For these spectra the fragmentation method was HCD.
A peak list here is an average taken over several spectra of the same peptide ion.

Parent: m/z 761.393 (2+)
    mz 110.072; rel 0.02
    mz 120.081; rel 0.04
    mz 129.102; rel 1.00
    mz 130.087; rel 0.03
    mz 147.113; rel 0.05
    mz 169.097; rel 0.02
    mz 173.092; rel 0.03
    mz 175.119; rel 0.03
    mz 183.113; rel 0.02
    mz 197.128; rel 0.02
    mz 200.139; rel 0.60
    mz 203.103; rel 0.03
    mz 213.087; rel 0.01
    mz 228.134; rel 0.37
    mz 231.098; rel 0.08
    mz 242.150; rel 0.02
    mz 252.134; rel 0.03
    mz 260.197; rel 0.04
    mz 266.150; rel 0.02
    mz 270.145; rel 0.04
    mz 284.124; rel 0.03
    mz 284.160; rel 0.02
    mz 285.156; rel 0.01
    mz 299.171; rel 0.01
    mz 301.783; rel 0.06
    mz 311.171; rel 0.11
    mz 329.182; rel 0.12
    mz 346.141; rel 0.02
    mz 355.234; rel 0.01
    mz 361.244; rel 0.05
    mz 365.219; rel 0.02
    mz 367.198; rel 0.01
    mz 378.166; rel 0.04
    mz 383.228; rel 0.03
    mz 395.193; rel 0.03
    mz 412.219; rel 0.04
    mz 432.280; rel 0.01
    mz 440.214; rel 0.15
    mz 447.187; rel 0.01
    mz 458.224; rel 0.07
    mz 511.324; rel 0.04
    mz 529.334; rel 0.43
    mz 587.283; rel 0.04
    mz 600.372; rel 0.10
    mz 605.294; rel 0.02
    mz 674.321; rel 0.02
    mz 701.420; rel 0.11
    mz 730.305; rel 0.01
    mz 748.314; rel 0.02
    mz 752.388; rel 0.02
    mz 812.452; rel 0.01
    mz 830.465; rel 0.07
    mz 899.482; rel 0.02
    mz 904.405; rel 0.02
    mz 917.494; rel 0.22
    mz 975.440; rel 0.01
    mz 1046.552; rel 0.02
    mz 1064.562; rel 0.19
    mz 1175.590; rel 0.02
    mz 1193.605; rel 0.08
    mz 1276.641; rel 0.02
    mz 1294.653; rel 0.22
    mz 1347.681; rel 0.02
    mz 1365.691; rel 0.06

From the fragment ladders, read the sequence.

Neutral mass 1520.771 Da (precursor m/z 761.393, 2+).

y-ion ladder, read starting at the C-terminus, from H2O plus a proton (19.018):
y1 147.113: +128.095 = K
y2 260.197: +113.084 = L/I
y3 361.244: +101.047 = T
y4 432.280: +71.036 = A
y5 529.334: +97.054 = P
y6 600.372: +71.038 = A
y7 701.420: +101.048 = T
y8 830.465: +129.045 = E
y9 917.494: +87.029 = S
y10 1064.562: +147.068 = F
y11 1193.605: +129.043 = E
y12 1294.653: +101.048 = T
y13 1365.691: +71.038 = A
Whole peptide (MH+) minus the last y ion: 156.09 = a gap, perhaps R, or G + V

b ions in order from the N-terminus, measured from a proton (1.007):
b2 228.134: +227.127 = a gap, perhaps A + R, or L/I + N, or Q + V
b3 329.182: +101.048 = T
b4 458.224: +129.042 = E
b5 605.294: +147.070 = F

From these steps alone: <156.09>ATEFSETAPATLK. Leu and Ile weigh the same, so both are written L.

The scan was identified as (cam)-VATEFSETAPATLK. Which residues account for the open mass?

156.09: (cam)-V, 156.090 by calculation
Total: 1520.772 Da calculated, 1520.771 Da from the precursor.

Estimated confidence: 99%
Interpreted peaks: 129.102 [a1] | 200.139 [a2] | 529.334 [y5] | 228.134 [b2] | 917.494 [y9] | 1294.653 [y12] | 1064.562 [y10] | 440.214 [b4-H2O] | 329.182 [b3] | 311.171 [b3-H2O] | 701.420 [y7] | 600.372 [y6] | 1193.605 [y11] | 231.098 [int(TE)] | 458.224 [b4] | 830.465 [y8] | 1365.691 [y13] | 361.244 [y3] | 147.113 [y1] | 270.145 [int(TAP)] | 260.197 [y2] | 511.324 [y5-H2O] | 378.166 [int(TEF)] | 120.081 [F immonium] | 587.283 [b5-H2O] | 203.103 [int(TE-CO)] | 173.092 [int(AT)] | 252.134 [int(TAP-H2O)] | 383.228 [int(PATL)] | 130.087 [y1-NH3] | 1347.681 [y13-H2O] | 605.294 [b5] | 752.388 [prec-H2O++] | 1276.641 [y12-H2O] | 674.321 [b6-H2O] | 169.097 [int(AP)] | 899.482 [y9-H2O] | 904.405 [b8-H2O] | 1046.552 [y10-H2O] | 1175.590 [y11-H2O] | 213.087 [int(TE-H2O)] | 432.280 [y4] | 812.452 [y8-H2O] | 975.440 [b9-H2O]